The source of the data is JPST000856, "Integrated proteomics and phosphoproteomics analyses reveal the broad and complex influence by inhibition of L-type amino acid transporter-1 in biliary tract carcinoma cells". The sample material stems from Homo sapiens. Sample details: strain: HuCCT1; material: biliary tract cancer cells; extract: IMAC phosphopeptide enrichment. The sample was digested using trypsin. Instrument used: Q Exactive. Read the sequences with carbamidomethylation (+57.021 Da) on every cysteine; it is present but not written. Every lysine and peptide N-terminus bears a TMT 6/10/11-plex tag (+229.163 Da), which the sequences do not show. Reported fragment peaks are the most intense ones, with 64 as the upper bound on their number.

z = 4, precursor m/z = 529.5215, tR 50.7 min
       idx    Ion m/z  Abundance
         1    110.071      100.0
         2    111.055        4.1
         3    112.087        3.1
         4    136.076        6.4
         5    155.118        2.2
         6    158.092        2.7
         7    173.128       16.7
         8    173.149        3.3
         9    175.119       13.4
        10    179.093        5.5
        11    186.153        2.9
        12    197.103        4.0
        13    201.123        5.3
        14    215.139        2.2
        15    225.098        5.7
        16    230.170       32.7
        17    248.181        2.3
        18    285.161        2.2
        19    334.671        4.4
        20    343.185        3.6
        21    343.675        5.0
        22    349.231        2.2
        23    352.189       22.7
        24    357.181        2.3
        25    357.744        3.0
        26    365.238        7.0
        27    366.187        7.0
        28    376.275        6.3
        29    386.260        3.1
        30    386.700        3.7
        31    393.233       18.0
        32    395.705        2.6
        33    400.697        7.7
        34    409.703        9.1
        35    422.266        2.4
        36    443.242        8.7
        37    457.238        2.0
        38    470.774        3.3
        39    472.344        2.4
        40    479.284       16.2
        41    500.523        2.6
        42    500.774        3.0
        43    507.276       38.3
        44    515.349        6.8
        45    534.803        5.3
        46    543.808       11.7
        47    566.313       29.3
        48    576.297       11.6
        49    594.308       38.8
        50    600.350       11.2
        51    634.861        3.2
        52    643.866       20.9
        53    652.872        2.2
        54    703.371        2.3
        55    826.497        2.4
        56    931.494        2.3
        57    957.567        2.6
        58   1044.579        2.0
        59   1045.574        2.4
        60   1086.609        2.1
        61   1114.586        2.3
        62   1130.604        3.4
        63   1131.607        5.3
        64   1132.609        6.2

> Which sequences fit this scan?
YNSHSLENES(ph)IKR, probability 99%

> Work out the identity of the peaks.
ion	m/z
immonium H	110.071
immonium R-NH3	112.087
immonium Y	136.076
y(1)-NH3	158.092
int(SL-CO)	173.128
y(1)	175.119
int(SH-CO)	197.103
int(SL)	201.123
int(SH)	225.098
cleaved tag	230.170
b(4)-H2O 2+	357.181
y(4)-H3PO4 2+	357.744
a(1)	365.238
b(4) 2+	366.187
b(1)	393.233
b(5)-H2O 2+	400.697
b(5) 2+	409.703
y(5)-H3PO4 2+	422.266
b(6)-H2O 2+	457.238
a(2)	479.284
b(2)	507.276
y(2)-NH3	515.349
y(7)-H3PO4 2+	543.808
a(3)	566.313
b(3)-H2O	576.297
b(3)	594.308
y(8)-H3PO4 2+	600.350
y(9)-H3PO4 2+	643.866
y(6)-H3PO4	957.567
y(7)-H3PO4	1086.609

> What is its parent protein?
Myotubularin (MTM1, Q13496), residues 9 to 21.

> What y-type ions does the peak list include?
y1.

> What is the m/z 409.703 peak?
m/z 409.703 is assigned as b(5) 2+, that is, the first 5 residues (YNSHS), charge 2+.